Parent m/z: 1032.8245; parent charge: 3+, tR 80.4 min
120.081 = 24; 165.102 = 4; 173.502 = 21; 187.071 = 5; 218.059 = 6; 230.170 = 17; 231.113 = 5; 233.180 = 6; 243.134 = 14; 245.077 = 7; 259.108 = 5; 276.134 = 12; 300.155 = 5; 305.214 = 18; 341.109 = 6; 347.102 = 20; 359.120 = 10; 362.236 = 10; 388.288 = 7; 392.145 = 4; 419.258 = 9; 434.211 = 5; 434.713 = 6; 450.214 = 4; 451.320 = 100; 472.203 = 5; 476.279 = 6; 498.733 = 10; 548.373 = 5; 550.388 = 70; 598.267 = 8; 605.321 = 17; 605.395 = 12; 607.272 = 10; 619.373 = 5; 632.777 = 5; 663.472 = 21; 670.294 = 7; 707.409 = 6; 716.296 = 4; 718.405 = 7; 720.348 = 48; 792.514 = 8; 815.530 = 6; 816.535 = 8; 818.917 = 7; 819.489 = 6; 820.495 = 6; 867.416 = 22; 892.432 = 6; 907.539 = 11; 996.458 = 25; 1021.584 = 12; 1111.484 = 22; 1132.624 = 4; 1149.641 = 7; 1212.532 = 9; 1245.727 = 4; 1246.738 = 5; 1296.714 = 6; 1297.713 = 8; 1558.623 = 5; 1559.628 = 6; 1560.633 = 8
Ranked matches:
* [TMTpro]-GGGEDFEDTC[Carbamidomethyl]GELEFQNDEIVK[TMTpro] 99%
PTMs: a TMTpro tag on the N-terminus, carbamidomethylation on C10 and a TMTpro tag on K22
Chemical formula: C120[13C]14H204N28[15N]4O49S
Calculated monoisotopic mass: 3095.4527 Da
Bonds covered: 18 of 21
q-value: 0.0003
Precursor neutral mass: 3095.452 Da
Order not fixed by the main ion series: C10-E12, L13-E14
Peaks accounted for: 120.081 (immonium F) | 187.071 (internal-GE) | 218.059 (internal-C[Carbamidomethyl]G) | 243.134 (internal-EL) | 245.077 (internal-ED) | 276.134 (internal-FQ) | 300.155 (internal-GEL) | 305.214 (cleaved tag) | 341.109 (internal-NDE-H2O) | 347.102 (internal-C[Carbamidomethyl]GE) | 359.120 (internal-NDE) | 362.236 (b1) | 392.145 (internal-EDF) | 419.258 (b2) | 451.320 (y1) | 472.203 (internal-NDEI) | 476.279 (b3) | 550.388 (y2) | 605.321 (b4) | 663.472 (y3) | 720.348 (b5) | 792.514 (y4) | 867.416 (b6) | 907.539 (y5) | 996.458 (b7) | 1021.584 (y6) | 1111.484 (b8) | 1132.624 (y7-NH3) | 1149.641 (y7) | 1212.532 (b9) | 1296.714 (y8) | 1297.713 (y8 iso1) | 1558.623 (b12) | 1559.628 (b12 iso1) | 1560.633 (b12 iso2)

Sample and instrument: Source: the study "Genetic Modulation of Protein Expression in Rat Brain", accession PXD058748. Sample from Rattus norvegicus. Recorded for this sample: material: whole brain. The enzyme used for digestion was trypsin. MS/MS on Orbitrap Fusion, fragmentation by HCD.